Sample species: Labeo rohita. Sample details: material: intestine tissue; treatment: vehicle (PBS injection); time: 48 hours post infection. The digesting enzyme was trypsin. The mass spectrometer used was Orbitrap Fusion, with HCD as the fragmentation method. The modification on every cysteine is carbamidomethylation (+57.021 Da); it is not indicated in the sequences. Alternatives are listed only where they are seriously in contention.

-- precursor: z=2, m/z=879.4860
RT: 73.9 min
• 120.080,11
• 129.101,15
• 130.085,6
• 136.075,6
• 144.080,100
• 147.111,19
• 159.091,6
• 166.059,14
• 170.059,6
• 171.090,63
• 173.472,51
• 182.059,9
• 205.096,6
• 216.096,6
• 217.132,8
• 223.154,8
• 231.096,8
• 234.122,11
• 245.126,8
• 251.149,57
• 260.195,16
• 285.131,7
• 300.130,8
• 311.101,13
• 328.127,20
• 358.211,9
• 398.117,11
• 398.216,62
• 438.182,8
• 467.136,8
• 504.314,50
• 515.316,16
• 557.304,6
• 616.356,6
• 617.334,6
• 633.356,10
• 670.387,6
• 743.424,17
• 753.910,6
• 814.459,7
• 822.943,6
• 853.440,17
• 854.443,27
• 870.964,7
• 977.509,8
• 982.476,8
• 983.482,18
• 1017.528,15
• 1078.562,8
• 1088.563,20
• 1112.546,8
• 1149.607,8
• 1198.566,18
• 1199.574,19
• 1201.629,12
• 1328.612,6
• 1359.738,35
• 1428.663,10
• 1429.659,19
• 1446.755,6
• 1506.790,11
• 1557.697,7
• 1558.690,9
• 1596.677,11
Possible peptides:
- KLEWIAGGTWTPSALK	very likely, 90%
Modified residues: none; Chemical formula: C83H128N20O22; Calculated mass: 1756.9512 Da; Error: +3.5 ppm; Share of listed intensity explained: 13%; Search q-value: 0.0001; Source protein: Phosphorylase b kinase regulatory subunit (ROHU_015029, A0A498NR97); Protein positions: 667-682; Species: Labeo rohita; Neutral mass: 1756.957 Da; Stretches of unproven order: K1-W4, G7-W10, P12-A14
Assigned peaks:
| m/z | ion |
|---|---|
| 147.111 | y1 |
| 260.195 | y2 |
| 515.316 | y5 |
| 616.356 | y6 |
| 1017.528 | y10 |
| 1088.563 | y11 |
| 557.304 | b4 |
| 670.387 | b5 |
| 129.101 | y1-18 |
| 130.085 | y1-17 |
| 870.964 | precursor-17^2+ |
| 159.091 | imm(W) |
Likely also present: IHFPLATYAPVISAEK [z=2] - b2 251.149, b3 398.216, y7 743.424, y8 814.459, y10 1078.562, y11 1149.607, y13 1359.738